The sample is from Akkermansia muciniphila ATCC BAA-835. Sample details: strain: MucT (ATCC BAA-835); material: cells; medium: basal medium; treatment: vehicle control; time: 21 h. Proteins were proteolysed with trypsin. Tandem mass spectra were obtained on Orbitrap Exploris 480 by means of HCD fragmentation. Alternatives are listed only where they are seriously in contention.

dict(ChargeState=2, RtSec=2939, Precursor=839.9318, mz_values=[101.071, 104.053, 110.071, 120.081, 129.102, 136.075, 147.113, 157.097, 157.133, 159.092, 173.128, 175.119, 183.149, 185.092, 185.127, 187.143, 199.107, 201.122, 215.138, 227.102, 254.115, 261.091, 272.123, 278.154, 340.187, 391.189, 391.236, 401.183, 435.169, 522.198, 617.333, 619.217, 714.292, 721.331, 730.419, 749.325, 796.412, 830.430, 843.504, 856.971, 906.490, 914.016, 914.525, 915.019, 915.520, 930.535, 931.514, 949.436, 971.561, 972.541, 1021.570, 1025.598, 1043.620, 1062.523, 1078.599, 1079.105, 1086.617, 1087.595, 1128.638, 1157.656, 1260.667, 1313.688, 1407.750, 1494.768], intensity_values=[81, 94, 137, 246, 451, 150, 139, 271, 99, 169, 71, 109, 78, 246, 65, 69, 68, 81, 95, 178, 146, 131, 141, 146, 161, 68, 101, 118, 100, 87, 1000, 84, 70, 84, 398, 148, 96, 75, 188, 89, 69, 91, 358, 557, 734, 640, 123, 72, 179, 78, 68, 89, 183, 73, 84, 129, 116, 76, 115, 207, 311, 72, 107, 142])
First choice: SPSFCNLSILPELMK - 0.99
Modified residues: none
Elemental formula: C75H123N17O22S2
Monoisotopic mass: 1677.8470 Da
Error: +1.2 ppm
Cleavages seen: 13 of 14
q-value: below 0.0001
Protein match: NADH-quinone oxidoreductase subunit D (nuoD, B2ULZ0)
Residues: 377-391
Species: Akkermansia muciniphila
Precursor neutral mass: 1677.849 Da
Residues whose order the peaks leave open: P11-E12
Assignments:
y5 617.333
y8 930.535
y1-H2O 129.102
y6 730.419
y11 1260.667
a2 157.097
b2 185.092
immonium F 120.081
y10 1157.656
y7 843.504
y9 1043.620
int PE 227.102
int LPE 340.187
b7 749.325
y2 278.154
b3-H2O 254.115
y13 1494.768
b3 272.123
y1 147.113
b4-H2O 401.183
y12 1407.750
y3 391.236
int PSFC 435.169
y14++ 796.412
immonium M 104.053
y9-H2O 1025.598
b5 522.198
a7 721.331
b6-NH3 619.217
int LS 201.122
b10 1062.523
b9 949.436
int LS-CO 173.128
int PE-CO 199.107